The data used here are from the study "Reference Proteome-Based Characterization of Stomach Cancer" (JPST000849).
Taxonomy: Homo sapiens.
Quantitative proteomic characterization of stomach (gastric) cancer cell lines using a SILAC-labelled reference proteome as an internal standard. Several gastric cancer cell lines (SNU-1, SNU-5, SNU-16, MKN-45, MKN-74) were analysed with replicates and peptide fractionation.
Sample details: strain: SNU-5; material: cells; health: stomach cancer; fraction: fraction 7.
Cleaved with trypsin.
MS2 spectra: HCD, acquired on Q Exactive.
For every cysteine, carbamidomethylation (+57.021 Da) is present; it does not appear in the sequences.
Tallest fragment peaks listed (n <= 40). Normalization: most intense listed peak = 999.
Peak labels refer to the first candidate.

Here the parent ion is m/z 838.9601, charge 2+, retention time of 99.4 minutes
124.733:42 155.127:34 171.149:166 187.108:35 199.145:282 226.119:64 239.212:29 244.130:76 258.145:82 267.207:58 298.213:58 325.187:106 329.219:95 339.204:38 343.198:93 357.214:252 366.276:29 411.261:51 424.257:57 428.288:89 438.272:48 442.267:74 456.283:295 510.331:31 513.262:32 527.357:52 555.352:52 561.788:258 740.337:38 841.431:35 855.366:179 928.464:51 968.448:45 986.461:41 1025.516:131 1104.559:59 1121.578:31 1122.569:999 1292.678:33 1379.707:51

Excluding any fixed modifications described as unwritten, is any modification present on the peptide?
The answer is yes: a heavy SILAC label on K16.

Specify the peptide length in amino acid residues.
16 residues long.

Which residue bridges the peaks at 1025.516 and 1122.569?
A residue mass of 97.053, that of proline (P), matches the observed gap of 97.053.

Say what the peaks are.
155.127 = y1 +K(+8), 841.431 = y7, 928.464 = y8 +S, 1025.516 = y9 +P, 513.262 = y9++, 1122.569 = y10 +P, 561.788 = y10++, 1292.678 = y12 +GL, 1379.707 = y13 +S, 199.145 = b2 +VV, 298.213 = b3 +V, 442.267 = b5 +SG, 555.352 = b6 +L, 1104.559 = y10-H2O, 424.257 = b5-H2O, 171.149 = a2, 527.357 = a6, 187.108 = VS internal, 226.119 = VSG-H2O internal, 244.130 = VSG internal, 258.145 = SGL internal, 343.198 = VVSG internal, 357.214 = VSGL internal

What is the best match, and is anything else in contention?
VVVSGLPPSGSWQDLK(+8)
Estimated confidence: very strong

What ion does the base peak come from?
That's y10 at m/z 1122.569, in other words the last 10 residues (PPSGSWQDLK), charge 1+.

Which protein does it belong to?
Serine/arginine-rich splicing factor 1 (SRSF1, Q07955), residues 123 to 138.